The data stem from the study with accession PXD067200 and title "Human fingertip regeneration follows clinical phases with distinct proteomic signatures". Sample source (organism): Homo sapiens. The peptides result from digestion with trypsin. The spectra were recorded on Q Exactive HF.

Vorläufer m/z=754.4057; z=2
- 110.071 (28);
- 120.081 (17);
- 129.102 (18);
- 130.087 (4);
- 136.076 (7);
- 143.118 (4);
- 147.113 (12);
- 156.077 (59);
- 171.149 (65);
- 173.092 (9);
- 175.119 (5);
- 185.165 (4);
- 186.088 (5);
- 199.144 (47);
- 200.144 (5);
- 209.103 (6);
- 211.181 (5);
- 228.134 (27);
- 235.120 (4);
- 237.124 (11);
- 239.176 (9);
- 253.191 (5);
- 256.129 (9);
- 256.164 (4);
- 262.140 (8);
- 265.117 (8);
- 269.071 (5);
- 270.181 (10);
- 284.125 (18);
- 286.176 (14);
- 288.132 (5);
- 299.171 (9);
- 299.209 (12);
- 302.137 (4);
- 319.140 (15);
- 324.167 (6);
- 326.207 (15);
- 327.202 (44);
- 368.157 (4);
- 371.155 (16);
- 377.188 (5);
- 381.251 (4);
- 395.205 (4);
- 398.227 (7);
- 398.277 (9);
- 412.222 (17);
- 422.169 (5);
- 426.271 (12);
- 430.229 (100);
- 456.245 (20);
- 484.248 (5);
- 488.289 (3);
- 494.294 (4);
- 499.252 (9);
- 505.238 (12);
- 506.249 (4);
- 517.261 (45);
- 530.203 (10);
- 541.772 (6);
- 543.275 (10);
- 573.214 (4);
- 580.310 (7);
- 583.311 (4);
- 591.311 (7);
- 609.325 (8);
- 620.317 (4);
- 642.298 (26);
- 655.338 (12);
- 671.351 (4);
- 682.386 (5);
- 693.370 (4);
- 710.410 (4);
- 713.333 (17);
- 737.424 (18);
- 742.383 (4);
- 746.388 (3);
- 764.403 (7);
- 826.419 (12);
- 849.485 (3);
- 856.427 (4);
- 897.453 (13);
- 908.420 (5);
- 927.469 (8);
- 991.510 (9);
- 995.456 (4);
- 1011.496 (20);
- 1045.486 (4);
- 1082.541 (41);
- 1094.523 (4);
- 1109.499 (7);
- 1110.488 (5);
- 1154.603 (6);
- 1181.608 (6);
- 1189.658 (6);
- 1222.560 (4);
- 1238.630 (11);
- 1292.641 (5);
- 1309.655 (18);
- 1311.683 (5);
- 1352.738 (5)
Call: VVAGVANALAHK[Carboxymethyl]YH [0.75]
Neutral mass: 1506.797 Da
Explained peaks:
171.149: a2
156.077: y1
199.144: b2
327.202: b4
1082.541: y9
110.071: imm. H
228.134: internal VAG
642.298: y4
1011.496: y8
1309.655: y12
713.333: y5
319.140: y2
897.453: y7
655.338: y12^2
505.238: y3
299.209: a4
826.419: y6
426.271: b5
1238.630: y11
270.181: b3
398.277: a5
299.171: internal NAL
591.311: y10^2
136.076: imm. Y
324.167: internal HK[Carboxymethyl]
541.772: y9^2
209.103: internal AH
1181.608: y10
1189.658: b12
186.088: internal AN
682.386: b8
1352.738: b13
1292.641: y12-NH3
395.205: internal AHK[Carboxymethyl]
256.164: internal ALA
506.249: y8^2
849.485: b10-NH3